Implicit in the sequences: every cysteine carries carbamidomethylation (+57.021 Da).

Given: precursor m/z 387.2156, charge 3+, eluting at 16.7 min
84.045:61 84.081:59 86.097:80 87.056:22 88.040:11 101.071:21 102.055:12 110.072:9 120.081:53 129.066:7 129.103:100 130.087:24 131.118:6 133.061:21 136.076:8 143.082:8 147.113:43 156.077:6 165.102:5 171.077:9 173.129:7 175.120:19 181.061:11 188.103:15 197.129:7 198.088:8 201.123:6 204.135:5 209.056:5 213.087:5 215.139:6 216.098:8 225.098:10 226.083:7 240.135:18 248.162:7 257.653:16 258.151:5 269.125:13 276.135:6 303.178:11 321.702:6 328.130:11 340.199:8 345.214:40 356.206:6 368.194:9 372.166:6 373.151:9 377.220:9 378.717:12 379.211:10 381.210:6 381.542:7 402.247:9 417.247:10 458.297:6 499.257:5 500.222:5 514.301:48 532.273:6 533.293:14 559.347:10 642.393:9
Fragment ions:
y1+ +K: 147.113
y4+ +GNV: 417.247
y5+ +P: 514.301
y5++: 257.653
y6+ +K: 642.393
y6++: 321.702
y1-H2O+: 129.103
y1-NH3+: 130.087
y7-NH3++: 377.220
b2-H2O+: 225.098
b2-NH3+: 226.083
b3-H2O+: 372.166
b3-NH3+: 373.151
b4-H2O+: 500.222
a1+: 101.071
prec-H2O+++: 381.210
prec-NH3+++: 381.542
internal PGN: 269.125
internal PGNV: 368.194
imm(Q-NH3): 84.045
imm(K-NH3): 84.081
imm(N): 87.056
imm(F): 120.081
What it could be:
1. QNFQKPGNVK | fairly high
Calculated mass: 1158.6146 Da
Error: +9.0 ppm
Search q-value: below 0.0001
From protein: MICOS complex subunit Mic26 (Apoo, Q9DCZ4)
Residues: 183-192
Precursor neutral mass: 1158.625 Da
Stretches of unproven order: Q1-Q4, G7-V9

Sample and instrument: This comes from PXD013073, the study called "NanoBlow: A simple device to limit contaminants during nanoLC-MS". This sample is of Mus musculus origin. The study tests a simple gas-curtain device (NanoBlow) that keeps contaminant ions out of the mass spectrometer inlet during nanoLC-MS. A mouse brain tryptic digest was injected repeatedly at two peptide loads to follow contaminant build-up and peptide identifications over many injections. Cleavage enzyme: trypsin. Fragmentation: HCD; instrument: Q Exactive.